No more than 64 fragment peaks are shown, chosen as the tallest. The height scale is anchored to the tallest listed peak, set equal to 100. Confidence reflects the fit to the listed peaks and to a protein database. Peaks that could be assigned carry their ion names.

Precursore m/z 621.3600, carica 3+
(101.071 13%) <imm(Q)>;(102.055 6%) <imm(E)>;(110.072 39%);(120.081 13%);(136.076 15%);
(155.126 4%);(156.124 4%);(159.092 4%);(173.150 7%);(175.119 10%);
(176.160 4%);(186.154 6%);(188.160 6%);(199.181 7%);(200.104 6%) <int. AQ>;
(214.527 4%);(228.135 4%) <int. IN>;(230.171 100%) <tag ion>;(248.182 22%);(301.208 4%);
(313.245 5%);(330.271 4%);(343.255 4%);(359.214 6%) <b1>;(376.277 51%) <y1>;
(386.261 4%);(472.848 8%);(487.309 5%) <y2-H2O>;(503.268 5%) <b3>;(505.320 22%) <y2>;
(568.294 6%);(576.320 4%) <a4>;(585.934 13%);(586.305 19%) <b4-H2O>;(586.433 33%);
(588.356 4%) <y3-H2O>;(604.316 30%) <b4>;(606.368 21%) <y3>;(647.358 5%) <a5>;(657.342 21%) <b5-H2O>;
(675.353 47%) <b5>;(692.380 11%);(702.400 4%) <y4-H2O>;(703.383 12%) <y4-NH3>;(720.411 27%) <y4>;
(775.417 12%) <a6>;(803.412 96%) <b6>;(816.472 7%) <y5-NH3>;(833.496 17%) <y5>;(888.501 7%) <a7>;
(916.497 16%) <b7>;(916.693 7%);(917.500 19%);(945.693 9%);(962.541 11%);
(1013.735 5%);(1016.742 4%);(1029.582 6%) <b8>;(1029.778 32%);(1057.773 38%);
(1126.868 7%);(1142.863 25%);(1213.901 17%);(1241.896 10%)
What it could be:
* [+229.1629]-EGSTAQLIINTEK[+229.1629] - almost certain, 99%
Error: +1.0 ppm
Intensity explained: 58%
Bond coverage: 11 of 12
Organism: Homo sapiens
Neutral mass: 1861.058 Da

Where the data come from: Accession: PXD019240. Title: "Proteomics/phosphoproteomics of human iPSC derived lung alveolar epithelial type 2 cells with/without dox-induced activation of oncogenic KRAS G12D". The sample material stems from Homo sapiens. Conditions of this sample: strain: iPSC line with NKX2-1 GFP and SFTPC tdTomato reporters; material: iPSC-derived alveolar epithelial type 2 cells; genotype: doxycycline-inducible KRAS G12D in AAVS1; extract: whole proteome; tmt mix: doxycycline vs vehicle. Cleavage enzyme: trypsin. MS used: Q Exactive HF-X. Charge deconvolution was applied to those fragments whose charge was readable.